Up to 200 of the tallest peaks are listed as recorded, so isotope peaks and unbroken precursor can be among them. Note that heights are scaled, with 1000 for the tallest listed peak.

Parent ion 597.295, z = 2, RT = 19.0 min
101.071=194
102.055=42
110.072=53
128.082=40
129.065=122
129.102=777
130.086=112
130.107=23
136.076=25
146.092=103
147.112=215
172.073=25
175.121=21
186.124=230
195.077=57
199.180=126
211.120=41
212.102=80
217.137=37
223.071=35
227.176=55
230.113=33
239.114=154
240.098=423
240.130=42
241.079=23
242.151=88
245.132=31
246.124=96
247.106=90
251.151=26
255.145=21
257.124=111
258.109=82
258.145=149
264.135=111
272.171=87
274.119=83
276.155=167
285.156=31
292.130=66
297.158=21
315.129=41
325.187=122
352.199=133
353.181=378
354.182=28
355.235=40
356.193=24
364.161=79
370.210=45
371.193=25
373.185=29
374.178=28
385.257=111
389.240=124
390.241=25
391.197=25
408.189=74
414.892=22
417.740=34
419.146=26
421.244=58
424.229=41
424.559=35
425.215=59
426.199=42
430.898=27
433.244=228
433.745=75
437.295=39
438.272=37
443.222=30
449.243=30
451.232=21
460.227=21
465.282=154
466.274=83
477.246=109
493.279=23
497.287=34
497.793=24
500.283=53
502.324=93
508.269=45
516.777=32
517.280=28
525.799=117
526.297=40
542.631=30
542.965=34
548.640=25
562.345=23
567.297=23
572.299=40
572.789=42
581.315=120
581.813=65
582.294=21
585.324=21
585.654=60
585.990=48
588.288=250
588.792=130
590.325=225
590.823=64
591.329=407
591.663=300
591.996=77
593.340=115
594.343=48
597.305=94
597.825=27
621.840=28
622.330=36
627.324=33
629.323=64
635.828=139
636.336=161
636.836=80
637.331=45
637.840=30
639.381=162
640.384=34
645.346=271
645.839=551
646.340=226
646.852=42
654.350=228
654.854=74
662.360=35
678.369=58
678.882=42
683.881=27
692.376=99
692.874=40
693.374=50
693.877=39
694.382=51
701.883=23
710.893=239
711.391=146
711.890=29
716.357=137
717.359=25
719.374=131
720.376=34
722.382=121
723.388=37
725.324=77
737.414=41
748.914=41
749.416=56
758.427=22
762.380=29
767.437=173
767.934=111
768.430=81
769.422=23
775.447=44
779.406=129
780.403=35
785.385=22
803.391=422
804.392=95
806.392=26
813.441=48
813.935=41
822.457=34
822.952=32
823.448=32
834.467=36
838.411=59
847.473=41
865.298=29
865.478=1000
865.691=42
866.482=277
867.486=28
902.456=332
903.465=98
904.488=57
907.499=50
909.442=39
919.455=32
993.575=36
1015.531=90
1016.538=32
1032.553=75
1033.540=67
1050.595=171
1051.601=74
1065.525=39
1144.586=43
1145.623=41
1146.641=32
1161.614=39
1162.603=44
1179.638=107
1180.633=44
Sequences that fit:
- QYVSSEDIPR, 0.90
Mods: none
Elemental formula: C51H80N14O19
Species: Akkermansia muciniphila
Observed mass: 1192.575 Da
Peak identities: 101.07 -> a1, 102.06 -> immonium E, 136.08 -> immonium Y, 175.12 -> y1, 255.15 -> y2-NH3, 264.14 -> a2, 272.17 -> y2, 274.12 -> b2-H2O, 292.13 -> b2, 373.19 -> b3-H2O, 385.26 -> y3, 391.20 -> b3, 443.22 -> y8-NH3++, 500.28 -> y4, 588.29 -> p-H2O++, 588.79 -> p-H2O++ 13C, 629.32 -> y5, 716.36 -> y6, 717.36 -> y6 13C, 785.39 -> y7-H2O, 803.39 -> y7, 804.39 -> y7 13C, 902.46 -> y8, 903.47 -> y8 13C, 1065.53 -> y9
Likely also present: QQLIQEGKPEHLLEK (3+), giving 147.11 -> y1, 257.12 -> b2, 276.16 -> y2, 370.21 -> b3, 389.24 -> y3, 502.32 -> y4, 639.38 -> y5, 768.43 -> y6, 865.48 -> y7, 993.58 -> y8, 1050.60 -> y9, 1179.64 -> y10

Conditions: The sample under study is from Akkermansia muciniphila ATCC BAA-835. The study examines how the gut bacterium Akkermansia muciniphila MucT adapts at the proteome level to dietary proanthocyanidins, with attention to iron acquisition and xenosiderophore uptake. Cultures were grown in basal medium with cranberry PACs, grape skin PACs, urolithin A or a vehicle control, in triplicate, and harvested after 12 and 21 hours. Sample conditions: strain: MucT (ATCC BAA-835); material: cells; medium: basal medium; treatment: vehicle control; time: 21 h. The proteins had been digested by trypsin. The measurements used Orbitrap Exploris 480 as the mass spectrometer and HCD for fragmentation.